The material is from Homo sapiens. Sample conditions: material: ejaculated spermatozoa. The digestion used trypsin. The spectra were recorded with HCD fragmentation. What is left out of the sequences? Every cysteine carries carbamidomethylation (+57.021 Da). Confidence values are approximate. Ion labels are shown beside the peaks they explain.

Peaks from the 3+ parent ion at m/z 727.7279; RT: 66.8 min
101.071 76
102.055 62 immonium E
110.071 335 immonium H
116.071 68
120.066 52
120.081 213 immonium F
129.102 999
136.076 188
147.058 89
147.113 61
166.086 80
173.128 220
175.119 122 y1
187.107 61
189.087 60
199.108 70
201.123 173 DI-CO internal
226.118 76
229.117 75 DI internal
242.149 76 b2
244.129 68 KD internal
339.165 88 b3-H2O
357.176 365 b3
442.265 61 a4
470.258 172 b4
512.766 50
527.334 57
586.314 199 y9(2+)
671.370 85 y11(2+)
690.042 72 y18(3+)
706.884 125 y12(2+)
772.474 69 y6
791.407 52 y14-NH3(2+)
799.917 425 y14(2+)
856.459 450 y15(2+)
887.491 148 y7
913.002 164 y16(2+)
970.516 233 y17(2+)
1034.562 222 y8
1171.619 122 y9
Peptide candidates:
* (+42.01)-AKDILGEAGLHFDELNKLR [98%]
Chemical formula: C97H157N27O30
Theoretical neutral mass: 2180.1590 Da
Precursor mass error: +1.3 ppm
Share of listed intensity explained: 65%
Bond coverage: 12 of 18
Source protein: Intraflagellar transport protein 20 homolog (IFT20, Q8IY31)
Taxon: Homo sapiens
Residues whose order the peaks leave open: G6-E7, G9-L10, E14-L18